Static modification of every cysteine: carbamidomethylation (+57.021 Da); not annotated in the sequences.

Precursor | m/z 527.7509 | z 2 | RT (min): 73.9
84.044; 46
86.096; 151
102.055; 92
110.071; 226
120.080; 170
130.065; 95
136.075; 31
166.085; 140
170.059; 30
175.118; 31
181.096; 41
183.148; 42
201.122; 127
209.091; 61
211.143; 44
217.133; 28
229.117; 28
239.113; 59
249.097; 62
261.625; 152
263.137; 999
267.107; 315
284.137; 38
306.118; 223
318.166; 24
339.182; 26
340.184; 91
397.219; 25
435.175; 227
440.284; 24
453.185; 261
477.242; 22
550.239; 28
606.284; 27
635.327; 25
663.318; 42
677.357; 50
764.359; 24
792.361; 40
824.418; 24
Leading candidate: HEWPIEPF
Est. probability: 99%
Alternatives: none
Chemical formula: C52H67N11O13 | Calculated mass: 1053.4920 Da | Mass error: -4.5 ppm | Explained intensity: 75% | Backbone bonds with an ion: 6 of 7 | Precursor neutral mass: 1053.487 Da | Order not shown by the fragments: H1-E2
Interpreted peaks: 84.04 is E-H2O immonium, 86.10 is L/I immonium, 102.06 is E immonium, 110.07 is H immonium, 120.08 is F immonium, 166.09 is y1, 183.15 is int(PI-CO), 211.14 is int(PI), 239.11 is a2, 249.10 is b2-H2O, 263.14 is y2, 267.11 is b2, 284.14 is int(WP), 340.18 is int(PIE), 397.22 is int(WPI), 435.18 is b3-H2O, 453.19 is b3, 550.24 is b4, 635.33 is a5, 663.32 is b5, 792.36 is b6

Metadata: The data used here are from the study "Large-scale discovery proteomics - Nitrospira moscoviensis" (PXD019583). Species: Nitrospira moscoviensis. Sample details: run type: fraction series; strain: M-1; genome: NZ_CP011801.1; material: cells; medium: NOB mineral salts medium with nitrite; setting: membrane bioreactor, steady state; extract: soluble protein fraction, high pH reversed-phase fractionated; fraction: high pH fraction 4. Peptides were produced with trypsin as the protease. These spectra were measured on Q Exactive.